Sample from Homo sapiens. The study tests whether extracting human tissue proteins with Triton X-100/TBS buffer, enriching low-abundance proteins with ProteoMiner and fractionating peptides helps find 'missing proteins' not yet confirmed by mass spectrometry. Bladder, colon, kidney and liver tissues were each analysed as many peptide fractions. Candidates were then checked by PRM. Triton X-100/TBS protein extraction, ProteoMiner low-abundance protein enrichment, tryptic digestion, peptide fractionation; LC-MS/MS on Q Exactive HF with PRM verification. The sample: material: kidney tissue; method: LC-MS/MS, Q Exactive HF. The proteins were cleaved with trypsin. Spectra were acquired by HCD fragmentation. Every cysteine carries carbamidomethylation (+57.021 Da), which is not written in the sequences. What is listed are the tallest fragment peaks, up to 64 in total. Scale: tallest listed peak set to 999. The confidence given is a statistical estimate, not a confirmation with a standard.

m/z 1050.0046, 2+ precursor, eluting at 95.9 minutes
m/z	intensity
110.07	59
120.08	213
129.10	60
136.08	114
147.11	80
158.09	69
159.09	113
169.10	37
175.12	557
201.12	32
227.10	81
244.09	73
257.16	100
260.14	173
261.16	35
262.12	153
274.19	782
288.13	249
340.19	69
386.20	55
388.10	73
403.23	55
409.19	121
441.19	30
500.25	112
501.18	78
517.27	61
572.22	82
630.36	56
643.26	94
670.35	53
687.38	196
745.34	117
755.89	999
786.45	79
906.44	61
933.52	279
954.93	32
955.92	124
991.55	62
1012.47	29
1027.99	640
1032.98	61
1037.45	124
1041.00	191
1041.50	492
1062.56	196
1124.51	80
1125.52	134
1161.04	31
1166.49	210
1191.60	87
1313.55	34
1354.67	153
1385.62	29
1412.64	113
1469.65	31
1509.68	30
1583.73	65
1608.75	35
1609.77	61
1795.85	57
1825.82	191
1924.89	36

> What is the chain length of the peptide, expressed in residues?
Peptide length = 16 residues.

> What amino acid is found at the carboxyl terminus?
That is arginine (R).

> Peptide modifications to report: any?
None to report.

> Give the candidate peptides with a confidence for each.
1. TWWDRYEEFVGLNEVR, 99%

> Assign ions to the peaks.
| m/z | ion |
|---|---|
| 120.08 | imm. F |
| 136.08 | imm. Y |
| 158.09 | y1-NH3 |
| 159.09 | imm. W |
| 175.12 | y1 |
| 244.09 | int NE |
| 257.16 | y2-NH3 |
| 260.14 | a2 |
| 274.19 | y2 |
| 288.13 | b2 |
| 386.20 | y3-NH3 |
| 403.23 | y3 |
| 500.25 | y4-NH3 |
| 517.27 | y4 |
| 630.36 | y5 |
| 670.35 | y6-NH3 |
| 687.38 | y6 |
| 745.34 | b5 |
| 755.89 | y12++ |
| 786.45 | y7 |
| 906.44 | y14++ |
| 933.52 | y8 |
| 1037.45 | b7 |
| 1041.00 | p-H2O++ |
| 1041.50 | p-NH3++ |
| 1062.56 | y9 |
| 1166.49 | b8 |
| 1191.60 | y10 |
| 1313.55 | b9 |
| 1354.67 | y11 |
| 1412.64 | b10 |
| 1469.65 | b11 |
| 1608.75 | y13-NH3 |
| 1609.77 | y13-NH3 isotope |
| 1825.82 | b14 |
| 1924.89 | b15 |

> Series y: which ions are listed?
y1, y2, y3, y4, y5, y6, y7, y8, y9, y10, y11, y12 and y14.

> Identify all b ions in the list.
b2, b5, b7, b8, b9, b10, b11, b14 and b15.

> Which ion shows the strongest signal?
At m/z 755.89: y12++, corresponding to the last 12 residues (RYEEFVGLNEVR), charge 2+.

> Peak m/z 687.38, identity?
The peak at m/z 687.38 is the ion y6, which here means the last 6 residues (GLNEVR), charge 1+.